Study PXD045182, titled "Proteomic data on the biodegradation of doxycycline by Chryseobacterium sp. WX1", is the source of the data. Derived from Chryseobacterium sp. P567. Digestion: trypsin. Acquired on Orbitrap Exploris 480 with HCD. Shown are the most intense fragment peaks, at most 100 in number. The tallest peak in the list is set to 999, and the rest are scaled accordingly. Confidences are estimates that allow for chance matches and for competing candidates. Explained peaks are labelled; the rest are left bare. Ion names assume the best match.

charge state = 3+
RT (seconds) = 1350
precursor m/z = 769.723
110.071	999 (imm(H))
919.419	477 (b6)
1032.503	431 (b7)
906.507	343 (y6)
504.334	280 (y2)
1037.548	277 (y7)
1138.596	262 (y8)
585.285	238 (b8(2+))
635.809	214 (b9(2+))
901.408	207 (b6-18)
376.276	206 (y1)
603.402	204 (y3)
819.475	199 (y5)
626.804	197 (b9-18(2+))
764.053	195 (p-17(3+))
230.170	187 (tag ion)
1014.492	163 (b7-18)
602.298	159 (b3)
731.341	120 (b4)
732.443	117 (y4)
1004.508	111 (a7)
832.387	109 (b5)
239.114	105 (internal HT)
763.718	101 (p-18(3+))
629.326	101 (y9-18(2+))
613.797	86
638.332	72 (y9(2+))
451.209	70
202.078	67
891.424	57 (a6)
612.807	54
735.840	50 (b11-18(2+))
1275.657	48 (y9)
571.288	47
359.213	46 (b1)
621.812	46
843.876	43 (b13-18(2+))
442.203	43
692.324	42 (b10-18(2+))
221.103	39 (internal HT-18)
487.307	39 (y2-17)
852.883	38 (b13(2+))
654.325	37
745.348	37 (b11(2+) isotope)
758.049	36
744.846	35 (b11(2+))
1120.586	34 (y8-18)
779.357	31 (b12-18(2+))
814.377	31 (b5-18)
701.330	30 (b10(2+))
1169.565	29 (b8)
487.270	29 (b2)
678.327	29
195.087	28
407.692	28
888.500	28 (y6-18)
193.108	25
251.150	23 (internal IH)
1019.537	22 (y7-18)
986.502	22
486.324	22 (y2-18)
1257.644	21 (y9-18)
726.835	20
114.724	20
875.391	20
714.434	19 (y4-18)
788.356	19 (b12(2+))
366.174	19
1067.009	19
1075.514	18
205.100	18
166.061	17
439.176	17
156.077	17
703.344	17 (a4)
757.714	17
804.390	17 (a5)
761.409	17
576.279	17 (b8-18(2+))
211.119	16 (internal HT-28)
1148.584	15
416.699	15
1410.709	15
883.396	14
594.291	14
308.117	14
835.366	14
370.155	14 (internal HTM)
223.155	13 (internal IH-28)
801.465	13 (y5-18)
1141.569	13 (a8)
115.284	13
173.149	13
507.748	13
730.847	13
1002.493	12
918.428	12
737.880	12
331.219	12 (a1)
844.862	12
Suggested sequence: [TMT6plex]-EQDETSIHTMSSEVQK[TMT6plex]
Conf.: almost certain, 99%
Alternative assignments: none
Modifications: a TMT 6/10/11-plex tag on the N-terminus and a TMT 6/10/11-plex tag on K16
Monoisotopic mass: 2306.1466 Da
Explained intensity: 87%
Cleavages seen: 15 of 15
Observed mass: 2306.147 Da
Order not shown by the fragments: none